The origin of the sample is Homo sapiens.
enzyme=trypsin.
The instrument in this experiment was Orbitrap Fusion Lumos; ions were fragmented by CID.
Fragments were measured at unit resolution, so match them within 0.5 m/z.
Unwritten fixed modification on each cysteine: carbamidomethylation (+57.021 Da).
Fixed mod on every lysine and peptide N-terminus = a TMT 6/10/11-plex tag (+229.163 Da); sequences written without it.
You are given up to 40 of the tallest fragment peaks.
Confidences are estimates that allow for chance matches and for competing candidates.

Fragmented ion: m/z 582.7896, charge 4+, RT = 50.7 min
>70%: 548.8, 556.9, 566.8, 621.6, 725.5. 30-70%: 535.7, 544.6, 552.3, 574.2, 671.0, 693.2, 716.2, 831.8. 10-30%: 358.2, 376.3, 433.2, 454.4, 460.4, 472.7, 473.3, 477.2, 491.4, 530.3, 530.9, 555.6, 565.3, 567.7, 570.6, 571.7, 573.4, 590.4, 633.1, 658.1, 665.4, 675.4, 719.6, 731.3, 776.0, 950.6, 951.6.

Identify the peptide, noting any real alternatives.
- QPPLLGDHPAEYGGPHGGYH - firm, 99%

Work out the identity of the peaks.
358.2	b1
376.3	y3
433.2	y4
460.4	y13 3+
472.7	y9 2+
544.6	b8 2+
552.3	b3
621.6	y12 2+
665.4	b4
671.0	b18 3+
693.2	b11 2+
776.0	y15 2+
831.8	b14 2+
950.6	b7

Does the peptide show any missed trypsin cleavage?
No missed sites.

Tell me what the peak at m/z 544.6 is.
The signal at m/z 544.6 corresponds to b8 2+, namely the first 8 residues (QPPLLGDH), charge 2+.

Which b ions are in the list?
b1, b3, b4, b7, b8, b11, b14 and b18.

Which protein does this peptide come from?
Heterogeneous nuclear ribonucleoprotein L (HNRNPL, P14866), residues 306 to 325.